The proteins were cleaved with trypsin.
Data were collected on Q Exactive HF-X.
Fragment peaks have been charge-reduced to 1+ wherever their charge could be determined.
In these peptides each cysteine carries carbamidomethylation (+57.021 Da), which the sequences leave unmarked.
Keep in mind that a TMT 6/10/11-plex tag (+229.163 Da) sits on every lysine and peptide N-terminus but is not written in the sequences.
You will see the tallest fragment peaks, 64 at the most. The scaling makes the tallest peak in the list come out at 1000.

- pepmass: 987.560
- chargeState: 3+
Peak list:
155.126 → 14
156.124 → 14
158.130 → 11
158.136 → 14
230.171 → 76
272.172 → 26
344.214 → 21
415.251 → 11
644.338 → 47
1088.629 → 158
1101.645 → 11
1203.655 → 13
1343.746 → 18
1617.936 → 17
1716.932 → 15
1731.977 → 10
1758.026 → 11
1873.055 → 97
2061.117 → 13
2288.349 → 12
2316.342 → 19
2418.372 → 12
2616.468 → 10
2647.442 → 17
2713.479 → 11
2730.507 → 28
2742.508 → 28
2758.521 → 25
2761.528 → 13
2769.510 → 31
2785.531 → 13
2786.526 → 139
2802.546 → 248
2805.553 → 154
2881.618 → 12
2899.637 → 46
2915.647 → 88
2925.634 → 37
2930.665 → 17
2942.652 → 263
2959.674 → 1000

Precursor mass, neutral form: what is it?
2959.658 Da, the result of (m/z minus 1.00728) times 3.

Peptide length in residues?
It contains 19 residues.

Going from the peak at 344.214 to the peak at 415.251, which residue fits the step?
They sit 71.037 apart, and that matches alanine (A) (residue mass 71.037).

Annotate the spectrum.
230.171 = whole tag, 272.172 = y2, 344.214 = b1, 415.251 = b2, 644.338 = y6, 1088.629 = y8, 1101.645 = b6, 1203.655 = y9, 1343.746 = b8, 1617.936 = y11, 1731.977 = y12, 1758.026 = b10, 1873.055 = b11, 2061.117 = y15, 2418.372 = y16

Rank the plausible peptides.
NAQKSNQNGKDSKPSSTPR
Conf.: 0.99

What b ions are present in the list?
b1, b2, b6, b8, b10 and b11.

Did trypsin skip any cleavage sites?
2, located after K4 and K10.